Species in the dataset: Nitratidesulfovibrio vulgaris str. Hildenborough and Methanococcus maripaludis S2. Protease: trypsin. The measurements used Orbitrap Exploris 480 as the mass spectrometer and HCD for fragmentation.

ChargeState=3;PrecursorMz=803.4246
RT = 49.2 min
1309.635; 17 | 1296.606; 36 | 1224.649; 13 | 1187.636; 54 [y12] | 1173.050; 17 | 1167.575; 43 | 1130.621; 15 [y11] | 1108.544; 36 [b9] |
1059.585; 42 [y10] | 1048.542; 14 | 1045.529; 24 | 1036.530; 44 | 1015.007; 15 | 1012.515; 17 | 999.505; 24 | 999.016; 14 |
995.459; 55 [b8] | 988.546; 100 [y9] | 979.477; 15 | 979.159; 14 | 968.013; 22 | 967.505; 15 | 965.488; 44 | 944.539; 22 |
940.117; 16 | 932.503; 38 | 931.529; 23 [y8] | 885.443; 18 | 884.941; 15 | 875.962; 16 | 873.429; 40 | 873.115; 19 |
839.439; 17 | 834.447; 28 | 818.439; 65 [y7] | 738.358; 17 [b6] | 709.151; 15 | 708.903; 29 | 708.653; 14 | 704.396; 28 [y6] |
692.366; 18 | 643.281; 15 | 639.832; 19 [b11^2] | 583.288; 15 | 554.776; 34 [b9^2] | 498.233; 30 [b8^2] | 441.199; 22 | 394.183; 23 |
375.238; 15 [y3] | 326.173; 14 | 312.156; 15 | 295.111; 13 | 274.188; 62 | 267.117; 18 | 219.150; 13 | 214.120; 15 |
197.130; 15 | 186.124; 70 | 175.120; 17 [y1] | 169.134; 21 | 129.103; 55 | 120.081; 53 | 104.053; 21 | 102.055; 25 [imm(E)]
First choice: AWTHEIQELLGAAGINSIESLR
Confidence: 99%
PTMs: none
Mass error: +1.0 ppm
Intensity explained: 33%
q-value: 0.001
Source protein: Archaeal glutamate synthase [NADPH] (gltB, Q6M137)
Protein positions: 463-484
Taxon: Methanococcus maripaludis
Neutral mass: 2407.252 Da
Order taken from the database: A1-I6, Q7-E8, S17-E19, S20-L21